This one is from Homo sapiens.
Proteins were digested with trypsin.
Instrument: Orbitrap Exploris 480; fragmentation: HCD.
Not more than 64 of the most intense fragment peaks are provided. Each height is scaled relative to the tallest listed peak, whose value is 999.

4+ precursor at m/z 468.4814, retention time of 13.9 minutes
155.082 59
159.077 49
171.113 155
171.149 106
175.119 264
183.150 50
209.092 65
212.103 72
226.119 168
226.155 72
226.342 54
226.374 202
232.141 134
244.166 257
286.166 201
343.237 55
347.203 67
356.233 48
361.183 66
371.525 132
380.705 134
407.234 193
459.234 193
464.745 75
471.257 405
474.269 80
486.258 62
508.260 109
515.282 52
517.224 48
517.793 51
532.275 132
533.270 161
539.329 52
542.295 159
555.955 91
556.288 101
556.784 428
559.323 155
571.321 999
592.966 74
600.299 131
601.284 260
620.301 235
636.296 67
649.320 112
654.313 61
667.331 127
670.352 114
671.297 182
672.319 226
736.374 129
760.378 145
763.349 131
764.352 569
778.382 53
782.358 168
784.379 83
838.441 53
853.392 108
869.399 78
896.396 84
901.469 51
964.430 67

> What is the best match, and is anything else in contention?
KLDEDASPNEEKGDVPK (99%)

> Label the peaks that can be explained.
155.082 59 unassigned
159.077 49 unassigned
171.113 155 unassigned
171.149 106 unassigned
175.119 264 unassigned
183.150 50 unassigned
209.092 65 unassigned
212.103 72 unassigned
226.119 168 unassigned
226.155 72 y2-H2O
226.342 54 unassigned
226.374 202 unassigned
232.141 134 unassigned
244.166 257 y2
286.166 201 unassigned
343.237 55 y3
347.203 67 unassigned
356.233 48 unassigned
361.183 66 unassigned
371.525 132 y10(3+)
380.705 134 unassigned
407.234 193 unassigned
459.234 193 unassigned
464.745 75 unassigned
471.257 405 unassigned
474.269 80 unassigned
486.258 62 b4
508.260 109 y9(2+)
515.282 52 y5
517.224 48 unassigned
517.793 51 unassigned
532.275 132 unassigned
533.270 161 unassigned
539.329 52 unassigned
542.295 159 unassigned
555.955 91 unassigned
556.288 101 unassigned
556.784 428 y10(2+)
559.323 155 unassigned
571.321 999 unassigned
592.966 74 unassigned
600.299 131 y11(2+)
601.284 260 b5
620.301 235 unassigned
636.296 67 unassigned
649.320 112 unassigned
654.313 61 b6-H2O
667.331 127 unassigned
670.352 114 unassigned
671.297 182 unassigned
672.319 226 b6
736.374 129 unassigned
760.378 145 unassigned
763.349 131 unassigned
764.352 569 unassigned
778.382 53 unassigned
782.358 168 unassigned
784.379 83 unassigned
838.441 53 unassigned
853.392 108 unassigned
869.399 78 unassigned
896.396 84 unassigned
901.469 51 y8
964.430 67 unassigned
Likely also present: DSAKDPGISGEATR, charge 3, m/z 468.56; its peaks: y1 175.119, y3 347.203, b5 517.224, y5 533.270, y6 620.301, b7 671.297